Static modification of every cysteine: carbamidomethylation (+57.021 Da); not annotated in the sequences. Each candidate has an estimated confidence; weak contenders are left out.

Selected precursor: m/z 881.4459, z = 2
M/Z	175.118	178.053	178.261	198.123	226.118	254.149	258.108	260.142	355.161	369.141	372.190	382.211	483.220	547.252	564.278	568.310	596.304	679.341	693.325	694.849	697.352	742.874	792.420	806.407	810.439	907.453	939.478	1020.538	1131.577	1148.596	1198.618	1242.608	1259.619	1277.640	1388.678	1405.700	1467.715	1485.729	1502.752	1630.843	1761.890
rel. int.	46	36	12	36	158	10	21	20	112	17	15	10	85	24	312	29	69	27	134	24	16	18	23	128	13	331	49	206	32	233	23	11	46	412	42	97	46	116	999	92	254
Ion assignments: {"y1": 175.118, "y4": 564.278, "y5": 693.325, "y6": 806.407, "y7": 907.453, "y8": 1020.538, "y9": 1148.596, "y10": 1277.640, "y11": 1405.700, "y12": 1502.752, "y13": 1630.843, "b2": 260.142, "b10": 1198.618, "y4-NH3": 547.252, "y9-NH3": 1131.577, "y10-H2O": 1259.619, "y11-NH3": 1388.678, "y12-NH3": 1485.729, "y12-H2O^2": 742.874, "prec": 1761.890, "int. PQ-CO": 198.123, "int. PQ": 226.118, "int. QE": 258.108, "int. PQE": 355.161, "int. PQEQ": 483.220, "int. PQEQL": 596.304, "int. PQEQLT": 697.352}
Sequence: MKPQEQLTLEPYER
Probability: 99%
Close rivals: -
PTMs: none
Calculated mass: 1760.8767 Da
Precursor mass error: +0.3 ppm
Share of listed intensity explained: 93%
Bond coverage: 11 of 13
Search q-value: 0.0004
From protein: rRNA 2'-O-methyltransferase fibrillarin (Fbl, P35550)
Protein positions: 297-310
Organism: Mus musculus
Observed mass: 1760.877 Da
Peptide ends: one end was not made by the enzyme

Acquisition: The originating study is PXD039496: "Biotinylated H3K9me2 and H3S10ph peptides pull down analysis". The sample material stems from Mus musculus. Mouse spermatogonial stem cells were differentiated in vitro for 48 h by co-culture with testicular somatic cells, and lysates were used for pull-down with biotinylated histone H3 peptides. Unmodified H3, H3K9me2 and H3S10ph peptide baits (three replicates each) were compared to identify modification-specific binding proteins. Recorded for this sample: strain: EGFP-SSC cell line; material: spermatogonial stem cell lysate; time: 48 h differentiation co-culture; extract: biotin-streptavidin peptide pull-down, on-bead digest. Cleaved with trypsin. The experiment used Orbitrap Fusion Lumos as its mass spectrometer. Fragment peaks have been charge-reduced to 1+ wherever their charge could be determined.